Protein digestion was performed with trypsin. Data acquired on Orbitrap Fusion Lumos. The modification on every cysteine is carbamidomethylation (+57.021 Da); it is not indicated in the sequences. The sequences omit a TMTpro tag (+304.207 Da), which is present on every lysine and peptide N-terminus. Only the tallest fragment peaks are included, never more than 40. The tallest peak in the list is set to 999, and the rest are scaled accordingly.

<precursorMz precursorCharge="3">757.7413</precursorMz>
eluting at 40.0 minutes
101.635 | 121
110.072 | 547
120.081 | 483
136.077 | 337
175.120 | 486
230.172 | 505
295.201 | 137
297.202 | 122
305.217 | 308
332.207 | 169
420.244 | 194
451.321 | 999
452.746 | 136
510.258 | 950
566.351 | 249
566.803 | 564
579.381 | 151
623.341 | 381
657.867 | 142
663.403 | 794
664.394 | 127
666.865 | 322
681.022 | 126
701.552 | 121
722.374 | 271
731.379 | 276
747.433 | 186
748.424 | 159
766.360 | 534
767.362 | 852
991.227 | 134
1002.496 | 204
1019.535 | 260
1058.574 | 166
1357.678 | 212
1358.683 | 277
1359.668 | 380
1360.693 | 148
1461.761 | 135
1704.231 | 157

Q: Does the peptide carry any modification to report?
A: No, none.

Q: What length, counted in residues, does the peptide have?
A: 14 residues long.

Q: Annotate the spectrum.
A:
| m/z | ion |
|---|---|
| 451.321 | y1 |
| 566.351 | y2 |
| 663.403 | y3 |
| 332.207 | y3++ |
| 420.244 | b1 |
| 452.746 | b5++ |
| 510.258 | b6++ |
| 566.803 | b7++ |
| 623.341 | b8++ |
| 666.865 | b9++ |
| 1461.761 | b10 |
| 731.379 | b10++ |
| 1002.496 | b6-NH3 |
| 722.374 | b10-H2O++ |
| 120.081 | imm. F |
| 305.217 | tag ion |

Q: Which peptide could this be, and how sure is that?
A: DRVNDDLISEFPDK, 90%